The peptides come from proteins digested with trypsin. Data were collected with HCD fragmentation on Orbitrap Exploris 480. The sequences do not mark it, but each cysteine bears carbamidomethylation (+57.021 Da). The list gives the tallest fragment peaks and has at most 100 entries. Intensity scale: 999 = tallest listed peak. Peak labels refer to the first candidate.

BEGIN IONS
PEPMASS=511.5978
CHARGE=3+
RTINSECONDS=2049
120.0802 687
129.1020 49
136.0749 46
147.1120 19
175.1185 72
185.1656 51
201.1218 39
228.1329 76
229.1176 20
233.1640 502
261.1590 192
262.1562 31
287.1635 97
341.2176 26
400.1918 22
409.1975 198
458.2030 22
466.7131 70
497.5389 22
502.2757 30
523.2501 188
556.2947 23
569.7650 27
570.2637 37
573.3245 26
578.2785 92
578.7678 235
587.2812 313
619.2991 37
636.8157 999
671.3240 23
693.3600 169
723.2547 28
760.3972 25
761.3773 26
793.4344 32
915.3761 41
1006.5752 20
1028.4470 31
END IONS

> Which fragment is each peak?
- y1, 175.1185
- y4, 573.3245
- y4++, 287.1635
- y6++, 409.1975
- y7++, 466.7131
- y8++, 523.2501
- y9++, 587.2812
- y10++, 636.8157
- y11++, 693.3600
- b2, 261.1590
- y4-NH3, 556.2947
- y5-NH3, 671.3240
- y6-H2O++, 400.1918
- y7-NH3++, 458.2030
- y9-H2O++, 578.2785
- y9-NH3++, 578.7678
- a2, 233.1640
- int(LD-CO), 201.1218
- int(VQ), 228.1329
- int(LD), 229.1176
- int(LVQ), 341.2176
- F immonium, 120.0802

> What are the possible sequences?
FLVQLDEDNQRR
Reliability: 99%
Next best: n/a